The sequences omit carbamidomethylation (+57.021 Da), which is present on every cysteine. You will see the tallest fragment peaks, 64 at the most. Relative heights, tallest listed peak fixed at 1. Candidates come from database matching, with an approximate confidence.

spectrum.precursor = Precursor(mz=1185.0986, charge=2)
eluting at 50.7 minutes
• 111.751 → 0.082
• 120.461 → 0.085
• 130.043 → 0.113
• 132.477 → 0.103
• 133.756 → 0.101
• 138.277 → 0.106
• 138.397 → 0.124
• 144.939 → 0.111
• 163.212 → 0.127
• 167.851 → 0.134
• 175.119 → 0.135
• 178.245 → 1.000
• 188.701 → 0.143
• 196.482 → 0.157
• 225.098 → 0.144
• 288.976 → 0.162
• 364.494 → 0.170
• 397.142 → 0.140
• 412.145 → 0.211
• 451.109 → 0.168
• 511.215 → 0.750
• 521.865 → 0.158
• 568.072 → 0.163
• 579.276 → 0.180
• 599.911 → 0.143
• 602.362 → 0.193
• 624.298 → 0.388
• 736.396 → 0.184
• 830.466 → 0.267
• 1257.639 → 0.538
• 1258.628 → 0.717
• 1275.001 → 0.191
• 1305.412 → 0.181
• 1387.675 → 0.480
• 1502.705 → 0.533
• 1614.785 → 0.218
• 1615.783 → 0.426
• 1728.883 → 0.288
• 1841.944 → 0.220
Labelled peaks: 175.119 -> y1; 602.362 -> y5; 830.466 -> y7; 1258.628 -> y11; 1387.675 -> y12; 1502.705 -> y13; 1615.783 -> y14; 1728.883 -> y15; 1841.944 -> y16; 412.145 -> b4-NH3; 511.215 -> b5-NH3; 624.298 -> b6-NH3; 736.396 -> b7-H2O
Best candidate: QEGNVLLLDEPTN[+0.9840]DIDVNTLR - moderate, 75%

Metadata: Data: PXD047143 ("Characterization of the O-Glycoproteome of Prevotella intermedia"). The material is from Prevotella intermedia ATCC 25611 = DSM 20706. Experimental condition: strain: ATCC 25611. Digestion: trypsin. The instrument was Orbitrap Fusion Lumos.